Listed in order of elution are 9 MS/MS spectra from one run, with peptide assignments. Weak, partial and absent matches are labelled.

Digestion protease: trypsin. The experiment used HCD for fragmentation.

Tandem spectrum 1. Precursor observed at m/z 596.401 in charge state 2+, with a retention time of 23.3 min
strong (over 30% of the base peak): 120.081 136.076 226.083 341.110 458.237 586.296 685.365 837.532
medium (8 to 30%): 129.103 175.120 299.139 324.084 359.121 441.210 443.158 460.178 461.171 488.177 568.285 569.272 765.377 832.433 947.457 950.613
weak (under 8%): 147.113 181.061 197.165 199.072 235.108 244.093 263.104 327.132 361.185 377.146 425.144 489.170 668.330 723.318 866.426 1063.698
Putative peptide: KLLPLRPGVAK (prob. 90%)
PTMs: none; Matched intensity: 10%; Bond coverage: 4 of 10
Labelled peaks:
mz,ion
147.113,y1+ +K
837.532,y8+
950.613,y9+ +L
1063.698,y10+ +L
129.103,y1-H2O+
Probable co-eluting peptide: ENDFVQPGER (2+, m/z 595.77): y1+ 175.120, b2+ 244.093, b3+ 359.121, y3+ 361.185, y4+ 458.237, y5+ 586.296, y6+ 685.365, y7+ 832.433, y8+ 947.457

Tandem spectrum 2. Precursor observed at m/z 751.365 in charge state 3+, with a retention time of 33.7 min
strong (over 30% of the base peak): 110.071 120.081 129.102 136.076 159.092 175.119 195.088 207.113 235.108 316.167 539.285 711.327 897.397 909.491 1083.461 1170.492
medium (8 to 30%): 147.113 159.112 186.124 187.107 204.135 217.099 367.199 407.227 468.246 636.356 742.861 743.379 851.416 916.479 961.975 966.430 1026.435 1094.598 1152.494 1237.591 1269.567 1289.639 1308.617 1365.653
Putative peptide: SGWDEYGISYGKPTSNVHVR (prob. 60%); else other (prob. 40%)
Labelled peaks:
mz,ion
175.119,y1+ +R
909.491,y8+
1094.598,y10+ +GK
539.285,y10-NH3++
110.071,Imm-H
136.076,Imm-Y
159.092,Imm-W
Probable co-eluting peptide: FSVSGEGEGDATYGK (2+, m/z 752.33): y1+ 147.113, y2+ 204.135, b2+ 235.108, y3+ 367.199, y4+ 468.246, y7+ 711.327, y9+ 897.397, y10+ 1026.435, y11+ 1083.461, y12+ 1170.492, y13+ 1269.567

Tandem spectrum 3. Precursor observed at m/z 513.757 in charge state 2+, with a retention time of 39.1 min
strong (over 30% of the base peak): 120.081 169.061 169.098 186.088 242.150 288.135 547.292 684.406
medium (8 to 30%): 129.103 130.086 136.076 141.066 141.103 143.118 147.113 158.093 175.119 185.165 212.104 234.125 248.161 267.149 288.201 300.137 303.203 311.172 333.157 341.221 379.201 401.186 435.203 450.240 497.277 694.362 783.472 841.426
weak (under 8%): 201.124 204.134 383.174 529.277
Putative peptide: ANFFPAMTK (prob. 99%)
PTMs: none; Matched intensity: 60%; Bond coverage: 7 of 8
Labelled peaks:
mz,ion
147.113,y1+ +K
248.161,y2+ +T
379.201,y3+ +M
450.240,y4+ +A
547.292,y5+ +P
694.362,y6+ +F
841.426,y7+ +F
186.088,b2+ +AN
333.157,b3+ +F
129.103,y1-H2O+
130.086,y1-NH3+
529.277,y5-H2O+
169.061,b2-NH3+
158.093,a2+
141.103,internal-PA-CO
169.098,internal-PA
300.137,internal-PAM
401.186,internal-PAMT
120.081,Imm-F
Probable co-eluting peptide: AGIVGLPNVGK (2+, m/z 512.81): y2+ 204.134, b3+ 242.150, y3+ 303.203, b4+ 341.221, y7+ 684.406, y8+ 783.472

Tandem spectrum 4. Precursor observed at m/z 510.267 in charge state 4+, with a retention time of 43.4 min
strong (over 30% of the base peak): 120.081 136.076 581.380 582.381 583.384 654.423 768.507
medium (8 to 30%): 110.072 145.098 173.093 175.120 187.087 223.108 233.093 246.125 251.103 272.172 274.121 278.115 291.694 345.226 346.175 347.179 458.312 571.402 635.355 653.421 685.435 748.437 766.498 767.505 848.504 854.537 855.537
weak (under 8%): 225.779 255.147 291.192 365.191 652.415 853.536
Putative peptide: FAEQHGFLHEEIVNVIR (prob. 50%); else other (prob. 50%)
Labelled peaks:
mz,ion
175.120,y1+ +R
110.072,Imm-H
120.081,Imm-F
Probable co-eluting peptide: ATYNLLGLR (2+, m/z 510.79): b2+ 173.093, y3+ 345.226, y4+ 458.312, y6+ 685.435, y7+ 848.504

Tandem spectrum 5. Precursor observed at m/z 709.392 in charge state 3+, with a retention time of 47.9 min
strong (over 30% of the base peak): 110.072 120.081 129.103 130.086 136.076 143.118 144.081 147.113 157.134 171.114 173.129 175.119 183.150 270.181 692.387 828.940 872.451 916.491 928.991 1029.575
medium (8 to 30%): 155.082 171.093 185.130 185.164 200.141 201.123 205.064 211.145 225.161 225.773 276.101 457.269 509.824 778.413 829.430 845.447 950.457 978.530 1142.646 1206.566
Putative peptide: VAVLSTGDELVEPTVGRLDR (prob. 90%)
PTMs: none; Matched intensity: 33%; Bond coverage: 8 of 19
Labelled peaks:
mz,ion
175.119,y1+ +R
457.269,y8++
692.387,y12++
778.413,y14++ +GD
828.940,y15++ +T
928.991,y17++ +LS
978.530,y18++ +V
171.114,b2+ +VA
270.181,b3+ +V
872.451,b9+
143.118,a2+

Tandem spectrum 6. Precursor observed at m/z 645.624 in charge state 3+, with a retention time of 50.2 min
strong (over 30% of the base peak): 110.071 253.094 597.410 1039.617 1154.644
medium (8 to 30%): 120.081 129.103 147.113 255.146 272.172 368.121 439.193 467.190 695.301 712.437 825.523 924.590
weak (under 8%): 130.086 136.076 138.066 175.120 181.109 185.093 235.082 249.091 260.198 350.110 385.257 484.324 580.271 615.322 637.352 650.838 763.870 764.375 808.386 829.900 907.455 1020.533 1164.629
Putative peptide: M(ox)EDQDAFERDFFQLK (prob. 90%)
PTMs: oxidation on M1; Matched intensity: 12%; Bond coverage: 5 of 14
Labelled peaks:
mz,ion
147.113,y1+ +K
260.198,y2+ +L
615.322,y9++
650.838,y10++ +A
829.900,y13++ +DQD
129.103,y1-H2O+
130.086,y1-NH3+
763.870,y12-NH3++
249.091,a2+
120.081,Imm-F
764.375,y12-NH3++ 13C
Probable co-eluting peptide: HDDVIDLVIPR (2+, m/z 646.35): y1+ 175.120, b2+ 253.094, y2+ 272.172, b3+ 368.121, y3+ 385.257, b4+ 467.190, y4+ 484.324, b5+ 580.271, y5+ 597.410, b6+ 695.301, y6+ 712.437, b7+ 808.386, y7+ 825.523, b8+ 907.455, y8+ 924.590, b9+ 1020.533, y9+ 1039.617, y10+ 1154.644

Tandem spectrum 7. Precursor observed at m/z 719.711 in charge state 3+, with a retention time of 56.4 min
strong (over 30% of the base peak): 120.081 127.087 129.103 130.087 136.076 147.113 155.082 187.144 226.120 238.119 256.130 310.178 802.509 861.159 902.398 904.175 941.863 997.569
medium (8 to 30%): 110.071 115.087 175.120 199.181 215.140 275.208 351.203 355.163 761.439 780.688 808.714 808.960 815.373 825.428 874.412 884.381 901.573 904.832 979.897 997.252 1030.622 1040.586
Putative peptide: (pyro)-QDIRDFGSPQEVAETLIKK (prob. 90%)
PTMs: cyclisation to pyroglutamate on the N-terminus; Matched intensity: 37%; Bond coverage: 7 of 18
Labelled peaks:
mz,ion
147.113,y1+ +K
275.208,y2+ +K
802.509,y7+
901.573,y8+ +V
1030.622,y9+ +E
815.373,b7+
902.398,b8+ +S
129.103,y1-H2O+
130.087,y1-NH3+
884.381,b8-H2O+
874.412,a8+
355.163,internal-PQE
120.081,Imm-F

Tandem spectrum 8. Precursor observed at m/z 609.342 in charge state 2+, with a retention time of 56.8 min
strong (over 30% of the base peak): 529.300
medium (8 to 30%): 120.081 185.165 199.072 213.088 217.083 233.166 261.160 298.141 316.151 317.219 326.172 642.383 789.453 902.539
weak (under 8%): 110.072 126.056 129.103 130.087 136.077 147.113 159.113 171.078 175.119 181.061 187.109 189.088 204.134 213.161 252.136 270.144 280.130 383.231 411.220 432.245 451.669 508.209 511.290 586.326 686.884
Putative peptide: ESVIFIPDLGK (prob. 99%)
PTMs: none; Matched intensity: 84%; Bond coverage: 9 of 10
Labelled peaks:
mz,ion
147.113,y1+ +K
204.134,y2+ +G
317.219,y3+ +L
432.245,y4+ +D
529.300,y5+ +P
642.383,y6+ +I
789.453,y7+ +F
902.539,y8+ +I
217.083,b2+ +ES
316.151,b3+ +V
129.103,y1-H2O+
130.087,y1-NH3+
187.109,y2-NH3+
511.290,y5-H2O+
199.072,b2-H2O+
298.141,b3-H2O+
189.088,a2+
185.165,internal-VI-CO
213.088,internal-PD
213.161,internal-VI
233.166,internal-IF-CO
261.160,internal-IF
326.172,internal-IPD
120.081,Imm-F

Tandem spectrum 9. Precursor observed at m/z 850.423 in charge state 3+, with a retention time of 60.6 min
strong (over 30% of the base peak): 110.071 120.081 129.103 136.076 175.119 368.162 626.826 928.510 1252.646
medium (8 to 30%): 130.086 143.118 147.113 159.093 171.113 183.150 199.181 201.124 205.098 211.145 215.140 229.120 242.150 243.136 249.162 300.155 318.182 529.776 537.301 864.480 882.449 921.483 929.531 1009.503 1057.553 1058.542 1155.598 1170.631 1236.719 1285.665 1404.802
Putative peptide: FGYLLEALDM(ox)GAPPHGGIAYGLDR (prob. 90%)
PTMs: oxidation on M10; Matched intensity: 65%; Bond coverage: 7 of 23
Labelled peaks:
mz,ion
175.119,y1+ +R
921.483,y9+
1058.542,y10+ +H
529.776,y10++
1155.598,y11+ +P
1252.646,y12+ +P
626.826,y12++
205.098,b2+ +FG
368.162,b3+ +Y
143.118,internal-GI-CO
171.113,internal-GI
201.124,internal-LD-CO
215.140,internal-LE-CO
229.120,internal-LD
242.150,internal-GIA
243.136,internal-LE
300.155,internal-ALD
110.071,Imm-H
120.081,Imm-F
136.076,Imm-Y